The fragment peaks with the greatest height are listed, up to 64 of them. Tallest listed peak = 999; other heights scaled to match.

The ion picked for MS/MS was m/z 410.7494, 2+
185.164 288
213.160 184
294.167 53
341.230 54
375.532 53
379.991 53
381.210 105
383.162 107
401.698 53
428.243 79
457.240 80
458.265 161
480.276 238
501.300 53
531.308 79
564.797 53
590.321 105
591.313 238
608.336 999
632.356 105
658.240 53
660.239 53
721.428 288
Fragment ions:
* 608.336 = y5
* 185.164 = a2
* 721.428 = y6
* 480.276 = y4
* 591.313 = y5-NH3
* 213.160 = b2
* 381.210 = y3
* 590.321 = y5-H2O
Ranked matches: {"VLQVSFK": "secure"}
PTMs: none | Formula: C39H65N9O10 | Error: -1.5 ppm | Bonds covered: 4 of 6 | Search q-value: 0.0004 | Precursor neutral mass: 819.484 Da

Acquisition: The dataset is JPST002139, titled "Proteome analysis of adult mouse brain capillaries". The biological material was derived from Mus musculus. Experimental condition: time: adult. Proteolysis was carried out with trypsin. Measurements were performed with TripleTOF 5600 as the instrument.